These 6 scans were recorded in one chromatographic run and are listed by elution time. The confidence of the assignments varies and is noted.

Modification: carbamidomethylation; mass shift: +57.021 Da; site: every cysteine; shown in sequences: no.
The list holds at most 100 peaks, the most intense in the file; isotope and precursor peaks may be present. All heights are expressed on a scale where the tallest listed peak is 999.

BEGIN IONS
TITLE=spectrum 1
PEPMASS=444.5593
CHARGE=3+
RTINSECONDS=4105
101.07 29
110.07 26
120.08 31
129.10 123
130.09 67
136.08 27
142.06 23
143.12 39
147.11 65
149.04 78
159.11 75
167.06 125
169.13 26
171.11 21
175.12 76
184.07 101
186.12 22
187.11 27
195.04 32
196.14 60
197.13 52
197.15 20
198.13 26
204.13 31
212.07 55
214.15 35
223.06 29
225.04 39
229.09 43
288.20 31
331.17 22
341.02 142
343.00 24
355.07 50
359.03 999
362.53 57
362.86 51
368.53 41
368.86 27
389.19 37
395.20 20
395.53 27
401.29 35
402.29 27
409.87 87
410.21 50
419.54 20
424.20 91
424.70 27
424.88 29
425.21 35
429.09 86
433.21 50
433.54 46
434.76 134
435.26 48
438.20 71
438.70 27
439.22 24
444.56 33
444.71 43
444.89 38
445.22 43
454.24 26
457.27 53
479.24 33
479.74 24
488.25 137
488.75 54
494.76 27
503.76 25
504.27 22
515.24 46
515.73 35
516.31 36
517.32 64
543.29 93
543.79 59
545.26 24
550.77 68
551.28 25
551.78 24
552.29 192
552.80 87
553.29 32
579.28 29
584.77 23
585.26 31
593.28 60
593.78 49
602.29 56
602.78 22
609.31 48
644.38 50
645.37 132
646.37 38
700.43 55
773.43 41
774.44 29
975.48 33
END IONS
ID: NNPVLIGEPGVGK and a calcium ion in place of two protons (+37.947 Da), position not fixed by the fragments [0.90]
Measured neutral mass: 1330.656 Da
Peaks accounted for:
147.11  y1+
204.13  y2+
457.27  y5+
503.76  y10++
552.29  y11++
368.53  y11+++
609.31  y12++
229.09  b2+
129.10  y1-H2O+
130.09  y1-NH3+
186.12  y2-H2O+
187.11  y2-NH3+
494.76  y10-H2O++
543.29  y11-H2O++
212.07  b2-NH3+
444.56  parent+++
368.86  y11+++ isotope
444.89  parent+++ isotope
504.27  y10++ isotope
543.79  y11-H2O++ isotope
552.80  y11++ isotope

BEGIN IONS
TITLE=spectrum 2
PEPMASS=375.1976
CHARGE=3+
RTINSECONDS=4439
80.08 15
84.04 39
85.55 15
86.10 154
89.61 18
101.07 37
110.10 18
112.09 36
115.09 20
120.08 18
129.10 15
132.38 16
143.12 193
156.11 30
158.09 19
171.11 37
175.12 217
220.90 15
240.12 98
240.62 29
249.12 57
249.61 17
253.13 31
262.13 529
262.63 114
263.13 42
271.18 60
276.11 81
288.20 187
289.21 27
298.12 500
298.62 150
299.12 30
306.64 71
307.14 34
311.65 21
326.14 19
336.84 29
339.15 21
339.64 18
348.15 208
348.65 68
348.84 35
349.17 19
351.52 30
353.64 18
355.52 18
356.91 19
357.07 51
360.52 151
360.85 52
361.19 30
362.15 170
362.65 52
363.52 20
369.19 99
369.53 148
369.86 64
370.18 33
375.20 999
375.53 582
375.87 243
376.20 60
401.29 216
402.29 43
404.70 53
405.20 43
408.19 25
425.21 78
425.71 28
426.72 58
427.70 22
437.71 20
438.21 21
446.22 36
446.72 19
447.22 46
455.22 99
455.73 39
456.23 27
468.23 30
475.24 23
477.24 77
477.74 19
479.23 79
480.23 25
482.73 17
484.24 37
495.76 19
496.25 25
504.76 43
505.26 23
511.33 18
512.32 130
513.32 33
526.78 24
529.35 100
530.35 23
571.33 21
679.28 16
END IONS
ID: AVTLGDQIIR with a calcium ion in place of two protons (+37.947 Da); the site is not settled [0.90]
Species: Bacillus atrophaeus
Measured neutral mass: 1122.571 Da
Peaks accounted for:
175.12  y1+
288.20  y2+
401.29  y3+
529.35  y4+
370.18  y6++
426.72  y7++
477.24  y8++
526.78  y9++
351.52  y9+++
171.11  b2+
158.09  y1-NH3+
271.18  y2-NH3+
512.32  y4-NH3+
468.23  y8-H2O++
143.12  a2+
369.19  parent-H2O+++
369.53  parent-NH3+++
375.20  parent+++
84.04  imm Q-NH3
86.10  imm L/I
101.07  imm Q
112.09  imm R-NH3
289.21  y2+ isotope
369.86  parent-NH3+++ isotope
375.53  parent+++ isotope
375.87  parent+++ 2nd isotope
376.20  parent+++ 3rd isotope
402.29  y3+ isotope
477.74  y8++ isotope
513.32  y4-NH3+ isotope
530.35  y4+ isotope

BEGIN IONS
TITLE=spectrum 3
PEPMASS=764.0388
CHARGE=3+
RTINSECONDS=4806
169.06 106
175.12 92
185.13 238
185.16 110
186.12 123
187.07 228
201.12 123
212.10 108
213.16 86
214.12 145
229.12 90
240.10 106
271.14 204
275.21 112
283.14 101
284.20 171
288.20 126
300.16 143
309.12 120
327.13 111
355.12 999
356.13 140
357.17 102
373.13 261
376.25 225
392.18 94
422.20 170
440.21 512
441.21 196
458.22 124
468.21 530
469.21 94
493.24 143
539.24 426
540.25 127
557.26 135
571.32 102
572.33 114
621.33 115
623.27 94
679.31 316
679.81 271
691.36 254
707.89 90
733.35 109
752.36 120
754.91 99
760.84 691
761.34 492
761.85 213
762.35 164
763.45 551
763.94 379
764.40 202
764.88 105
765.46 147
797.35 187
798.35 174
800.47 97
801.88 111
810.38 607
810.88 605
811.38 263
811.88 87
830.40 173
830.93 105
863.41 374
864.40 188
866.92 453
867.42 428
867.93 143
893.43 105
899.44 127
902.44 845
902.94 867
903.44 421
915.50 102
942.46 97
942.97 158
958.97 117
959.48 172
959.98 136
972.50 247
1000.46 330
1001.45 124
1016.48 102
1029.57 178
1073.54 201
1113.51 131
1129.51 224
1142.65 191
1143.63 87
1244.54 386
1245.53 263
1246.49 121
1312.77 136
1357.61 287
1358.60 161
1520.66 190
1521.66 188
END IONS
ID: EGADIAIVYLDEHGDAEDTKK via the M+1 peak [0.99]
Formula: C98H153N25O38
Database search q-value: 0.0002
Species: Bacillus atrophaeus
Measured neutral mass: 2289.095 Da (M+1 peak)
Order not fixed by the main ion series: E1-G2, G14-D15, A16-D18
Peaks accounted for:
275.21  y2+
376.25  y3+
691.36  y6+
863.41  y8+
1000.46  y9+
1129.51  y10+
1244.54  y11+
1357.61  y12+
679.31  y12++
1520.66  y13+
760.84  y13++
810.38  y14++
866.92  y15++
902.44  y16++
958.97  y17++
1016.48  y18++
187.07  b2+
373.13  b4+
557.26  b6+
801.88  y14-NH3++
893.43  y16-H2O++
169.06  b2-H2O+
240.10  b3-H2O+
355.12  b4-H2O+
468.21  b5-H2O+
539.24  b6-H2O+
733.35  b14-H2O++
185.13  internal-IA
185.16  internal-IV-CO
201.12  internal-DI-CO
213.16  internal-IV
229.12  internal-DI
284.20  internal-AIV
300.16  internal-ADI
357.17  internal-GADI
392.18  internal-YLD
356.13  b4-H2O+ isotope
469.21  b5-H2O+ isotope
540.25  b6-H2O+ isotope
679.81  y12++ isotope
761.34  y13++ isotope
761.85  y13++ 2nd isotope
762.35  y13++ 3rd isotope
810.88  y14++ isotope
811.38  y14++ 2nd isotope
811.88  y14++ 3rd isotope
867.42  y15++ isotope
867.93  y15++ 2nd isotope
902.94  y16++ isotope
903.44  y16++ 2nd isotope
959.48  y17++ isotope
959.98  y17++ 2nd isotope
1521.66  y13+ isotope

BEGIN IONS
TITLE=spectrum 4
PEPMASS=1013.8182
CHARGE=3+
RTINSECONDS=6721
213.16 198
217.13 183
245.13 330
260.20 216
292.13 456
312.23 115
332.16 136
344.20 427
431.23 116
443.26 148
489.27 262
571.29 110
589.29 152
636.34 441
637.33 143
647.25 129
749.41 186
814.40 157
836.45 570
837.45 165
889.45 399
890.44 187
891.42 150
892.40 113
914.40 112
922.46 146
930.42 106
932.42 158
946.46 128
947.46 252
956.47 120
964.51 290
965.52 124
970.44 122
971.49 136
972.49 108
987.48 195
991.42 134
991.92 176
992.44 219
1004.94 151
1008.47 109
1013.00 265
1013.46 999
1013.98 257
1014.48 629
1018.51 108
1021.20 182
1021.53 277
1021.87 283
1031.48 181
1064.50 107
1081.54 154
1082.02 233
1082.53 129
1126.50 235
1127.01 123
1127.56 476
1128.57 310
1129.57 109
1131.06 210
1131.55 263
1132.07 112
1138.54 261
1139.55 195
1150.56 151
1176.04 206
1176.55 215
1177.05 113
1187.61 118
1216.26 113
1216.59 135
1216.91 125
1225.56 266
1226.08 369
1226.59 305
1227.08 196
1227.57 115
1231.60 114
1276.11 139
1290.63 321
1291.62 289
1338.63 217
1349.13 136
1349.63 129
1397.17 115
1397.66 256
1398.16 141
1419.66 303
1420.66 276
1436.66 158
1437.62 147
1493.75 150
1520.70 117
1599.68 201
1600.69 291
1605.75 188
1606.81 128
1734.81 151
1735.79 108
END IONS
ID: SASPFVVVDNCKESVEYYQSIFGGDIK via the M+1 peak [0.98]
Formula: C136H204N32O45S
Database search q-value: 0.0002
Species: Bacillus atrophaeus
Measured neutral mass: 3038.433 Da (M+1 peak)
Order not fixed by the main ion series: S1-S3, P4-V6, D9-K12, G23-D25, I26-K27
Peaks accounted for:
260.20  y2+
489.27  y5+
636.34  y6+
749.41  y7+
836.45  y8+
964.51  y9+
1127.56  y10+
1290.63  y11+
1419.66  y12+
1605.75  y14+
1734.81  y15+
1126.50  y19++
1176.04  y20++
1225.56  y21++
1397.17  y24++
589.29  b6+
1520.70  b14+
947.46  y9-NH3+
571.29  b6-H2O+
332.16  internal-SPF
344.20  internal-PFV
431.23  internal-SPFV
443.26  internal-PFVV
837.45  y8+ isotope
965.52  y9+ isotope
1127.01  y19++ isotope
1128.57  y10+ isotope
1129.57  y10+ 2nd isotope
1176.55  y20++ isotope
1177.05  y20++ 2nd isotope
1420.66  y12+ isotope

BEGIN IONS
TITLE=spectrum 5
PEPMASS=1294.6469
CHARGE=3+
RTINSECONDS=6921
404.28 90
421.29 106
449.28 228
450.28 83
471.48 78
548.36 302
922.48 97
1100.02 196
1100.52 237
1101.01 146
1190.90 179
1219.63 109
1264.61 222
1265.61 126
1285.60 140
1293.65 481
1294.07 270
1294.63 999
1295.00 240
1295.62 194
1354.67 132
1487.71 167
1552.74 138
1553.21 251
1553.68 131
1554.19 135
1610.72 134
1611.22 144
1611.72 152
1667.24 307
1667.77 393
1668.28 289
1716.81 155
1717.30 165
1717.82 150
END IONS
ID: VIVHVIDMSGLEGRDPYEDYLTINQELSQYNLR via the M+2 peak [0.20]; VIVHVIDMSGLEGRDPYEDYLTINQELSQYN[Deamidated]LR via the M+1 peak [0.20]; VIVHVIDMSGLEGRDPYEDYLTIN[Deamidated]QELSQYNLR via the M+1 peak [0.10]; VIVHVIDMSGLEGRDPYEDYLTINQ[Deamidated]ELSQYNLR via the M+1 peak [0.05]
Deamidation and a 13C precursor both add about 1 Da.
Measured neutral mass: 3880.919 Da (M+2 peak)
Peaks accounted for under the best match:
1264.61  y10+
1552.74  y26++
449.28  b4+
548.36  b5+
1285.60  y21-NH3++
421.29  a4+
450.28  b4+ isotope
1265.61  y10+ isotope

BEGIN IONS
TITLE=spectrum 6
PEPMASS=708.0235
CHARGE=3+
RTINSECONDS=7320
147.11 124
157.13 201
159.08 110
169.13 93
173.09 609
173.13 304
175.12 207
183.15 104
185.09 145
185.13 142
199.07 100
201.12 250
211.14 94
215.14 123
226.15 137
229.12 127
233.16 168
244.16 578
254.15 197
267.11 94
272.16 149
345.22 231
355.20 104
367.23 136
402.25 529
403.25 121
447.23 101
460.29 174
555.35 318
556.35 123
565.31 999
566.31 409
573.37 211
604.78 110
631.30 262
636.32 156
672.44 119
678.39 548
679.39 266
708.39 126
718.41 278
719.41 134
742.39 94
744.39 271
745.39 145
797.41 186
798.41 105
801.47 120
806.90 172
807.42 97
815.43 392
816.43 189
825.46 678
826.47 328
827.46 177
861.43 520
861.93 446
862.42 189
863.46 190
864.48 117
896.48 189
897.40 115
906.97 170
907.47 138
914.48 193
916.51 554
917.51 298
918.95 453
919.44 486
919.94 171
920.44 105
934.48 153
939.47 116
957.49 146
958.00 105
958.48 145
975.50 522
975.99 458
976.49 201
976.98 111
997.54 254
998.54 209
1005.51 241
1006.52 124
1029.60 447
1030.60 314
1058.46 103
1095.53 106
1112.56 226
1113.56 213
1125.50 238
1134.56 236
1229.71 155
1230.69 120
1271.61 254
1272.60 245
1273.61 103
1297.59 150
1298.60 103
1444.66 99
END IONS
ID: TALDGGVNFIDTAFIYGLGR plus a sodium ion in place of a proton (+21.982 Da), site not determined [0.90]
Species: Bacillus atrophaeus
Measured neutral mass: 2121.049 Da
Peaks accounted for:
175.12  y1+
402.25  y4+
565.31  y5+
678.39  y6+
825.46  y7+
896.48  y8+
997.54  y9+
1134.56  y10+
861.43  y16++
918.95  y17++
975.50  y18++
173.09  b2+
1125.50  b11+
1297.59  b13+
1444.66  b14+
403.25  y4+ isotope
566.31  y5+ isotope
826.47  y7+ isotope
861.93  y16++ isotope
998.54  y9+ isotope
1298.60  b13+ isotope

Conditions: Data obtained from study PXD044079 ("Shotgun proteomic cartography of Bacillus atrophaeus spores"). The sample derives from Bacillus atrophaeus ATCC 9372. Conditions of this sample: strain: ATCC 9372; material: spores; extract: SDS-PAGE single band, trypsin digest. Proteolytic enzyme: trypsin. The peptides were measured on Q Exactive HF.